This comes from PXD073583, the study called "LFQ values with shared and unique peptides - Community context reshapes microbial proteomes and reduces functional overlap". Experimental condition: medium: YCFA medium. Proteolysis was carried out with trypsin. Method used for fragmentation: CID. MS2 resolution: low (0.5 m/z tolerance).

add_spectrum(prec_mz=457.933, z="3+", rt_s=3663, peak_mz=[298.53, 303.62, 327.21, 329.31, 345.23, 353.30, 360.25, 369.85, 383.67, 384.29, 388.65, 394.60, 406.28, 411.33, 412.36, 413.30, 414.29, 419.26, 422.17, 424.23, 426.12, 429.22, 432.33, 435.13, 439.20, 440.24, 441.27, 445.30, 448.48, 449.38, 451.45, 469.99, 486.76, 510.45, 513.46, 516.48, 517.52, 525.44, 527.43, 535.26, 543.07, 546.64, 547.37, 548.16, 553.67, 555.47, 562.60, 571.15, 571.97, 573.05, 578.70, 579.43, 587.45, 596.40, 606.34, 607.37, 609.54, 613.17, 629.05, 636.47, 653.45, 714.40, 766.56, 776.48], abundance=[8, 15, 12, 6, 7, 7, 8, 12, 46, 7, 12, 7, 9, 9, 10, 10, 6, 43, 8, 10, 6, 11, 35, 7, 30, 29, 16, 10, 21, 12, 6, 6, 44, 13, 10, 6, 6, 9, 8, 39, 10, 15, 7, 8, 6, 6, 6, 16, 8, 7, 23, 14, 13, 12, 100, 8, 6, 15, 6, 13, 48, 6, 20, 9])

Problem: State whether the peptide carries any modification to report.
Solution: Negative.

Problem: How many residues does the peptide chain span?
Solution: The peptide has 14 residues.

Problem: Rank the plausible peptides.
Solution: VVNVLAGIAESATK
Chance of being right: 0.99

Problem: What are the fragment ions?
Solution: 327.21 = b7++, 360.25 = y7++, 383.67 = b8++, 388.65 = y8++, 406.28 = y4, 412.36 = b4, 419.26 = b9++, 424.23 = y9++, 525.44 = b5, 527.43 = b11++, 535.26 = y5, 587.45 = y12++, 596.40 = b6, 606.34 = y6, 607.37 = y6 isotope, 653.45 = b7, 766.56 = b8, 776.48 = y8

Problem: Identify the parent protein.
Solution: Adenylosuccinate lyase (SAMN02745229_01480, A0A1M5YGV9, Butyrivibrio fibrisolvens), residues 244 to 257.

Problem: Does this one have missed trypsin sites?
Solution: It has none.

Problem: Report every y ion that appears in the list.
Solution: y4, y5, y6, y7, y8, y9 and y12.

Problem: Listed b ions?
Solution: b4, b5, b6, b7, b8, b9 and b11.